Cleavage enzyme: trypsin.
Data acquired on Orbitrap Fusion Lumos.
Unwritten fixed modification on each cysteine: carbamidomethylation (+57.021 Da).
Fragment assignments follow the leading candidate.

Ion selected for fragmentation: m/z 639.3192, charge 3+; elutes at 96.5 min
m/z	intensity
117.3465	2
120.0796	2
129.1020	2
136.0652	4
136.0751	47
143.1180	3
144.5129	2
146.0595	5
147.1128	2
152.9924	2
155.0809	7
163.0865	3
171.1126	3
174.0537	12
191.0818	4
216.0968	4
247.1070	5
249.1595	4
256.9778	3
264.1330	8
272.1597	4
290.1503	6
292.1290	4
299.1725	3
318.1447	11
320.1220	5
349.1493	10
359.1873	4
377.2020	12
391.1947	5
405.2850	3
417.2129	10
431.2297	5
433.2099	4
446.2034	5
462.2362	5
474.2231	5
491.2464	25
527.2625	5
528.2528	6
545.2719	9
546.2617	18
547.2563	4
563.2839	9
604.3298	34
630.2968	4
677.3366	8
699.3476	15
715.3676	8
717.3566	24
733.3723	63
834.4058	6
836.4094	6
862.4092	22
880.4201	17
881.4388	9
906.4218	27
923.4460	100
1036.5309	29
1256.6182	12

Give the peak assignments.
147.1128: y1 +K
377.2020: y3 +TE
491.2464: y4 +N
604.3298: y5 +I
733.3723: y6 +E
923.4460: y7 +W[Trp->Kynurenin]
1036.5309: y8 +I
1256.6182: y10 +GY
677.3366: y11 2+ +P
292.1290: b2 +QY
349.1493: b3 +G
462.2362: b4 +I
563.2839: b5 +T
717.3566: b7 +PG
880.4201: b8 +Y
129.1020: y1-H2O
474.2231: y4-NH3
715.3676: y6-H2O
906.4218: y7-NH3
545.2719: b5-H2O
699.3476: b7-H2O
862.4092: b8-H2O
264.1330: a2
143.1180: internal-GI-CO
155.0809: internal-PG
171.1126: internal-GI
216.0968: internal-NT
272.1597: internal-GIT
318.1447: internal-PGY
320.1220: internal-W[Trp->Kynurenin]E
431.2297: internal-PGYI
433.2099: internal-IW[Trp->Kynurenin]E
136.0751: imm Y

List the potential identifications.
QYGITPGYIW[Trp->Kynurenin]EINTEK (prob. 0.90)

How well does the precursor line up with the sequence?
Calculation gives m/z 639.3194, hence an error of -0.3 ppm.